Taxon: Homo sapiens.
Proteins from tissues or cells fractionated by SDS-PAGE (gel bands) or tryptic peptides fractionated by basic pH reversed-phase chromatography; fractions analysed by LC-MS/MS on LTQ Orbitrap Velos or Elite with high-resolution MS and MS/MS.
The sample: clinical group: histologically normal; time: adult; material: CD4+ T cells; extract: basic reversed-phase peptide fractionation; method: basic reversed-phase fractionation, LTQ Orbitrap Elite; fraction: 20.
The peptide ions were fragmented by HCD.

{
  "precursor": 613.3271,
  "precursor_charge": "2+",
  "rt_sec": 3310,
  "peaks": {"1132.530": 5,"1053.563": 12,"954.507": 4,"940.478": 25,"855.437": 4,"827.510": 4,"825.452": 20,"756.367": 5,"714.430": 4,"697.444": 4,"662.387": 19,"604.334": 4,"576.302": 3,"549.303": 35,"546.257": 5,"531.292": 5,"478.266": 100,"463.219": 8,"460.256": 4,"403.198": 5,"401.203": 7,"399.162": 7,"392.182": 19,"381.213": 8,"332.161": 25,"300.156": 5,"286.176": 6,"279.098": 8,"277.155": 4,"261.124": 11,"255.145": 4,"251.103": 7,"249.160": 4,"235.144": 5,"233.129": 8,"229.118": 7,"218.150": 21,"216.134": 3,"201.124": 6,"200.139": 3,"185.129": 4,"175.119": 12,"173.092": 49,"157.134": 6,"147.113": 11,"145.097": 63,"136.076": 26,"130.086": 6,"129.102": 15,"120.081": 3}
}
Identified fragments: 478.266 [y4], 145.097 [a2], 173.092 [b2], 549.303 [y5], 136.076 [imm Y], 332.161 [int(APY)], 940.478 [y8], 218.150 [y2], 825.452 [y7], 392.182 [int(LDY)], 662.387 [y6], 129.102 [y1-18], 1053.563 [y9], 261.124 [int(PY)], 147.113 [y1], 279.098 [int(DY)], 463.219 [int(ALDY)], 233.129 [int(PY-28)], 381.213 [y3], 229.118 [int(LD)], 401.203 [b4], 251.103 [int(DY-28)], 157.134 [int(AL-28)], 201.124 [y2-17], 130.086 [y1-17], 286.176 [b3], 403.198 [int(APYA)], 300.156 [int(ALD)], 546.257 [b5-18], 185.129 [int(AL)], 277.155 [int(YL)], 460.256 [y4-18], 249.160 [int(YL-28)], 200.139 [y2-18]
Top candidate: TALDYLAPYAK
Probability correct: 0.99
Calculated monoisotopic mass: 1224.6390 Da | Mass error: +0.5 ppm | Bonds covered: 9 of 10 | Source protein: 60S ribosome subunit biogenesis protein NIP7 homolog (NIP7, Q9Y221) | Location: 84-94 | Taxon: Homo sapiens | Precursor neutral mass: 1224.640 Da | Order not shown by the fragments: T1-A2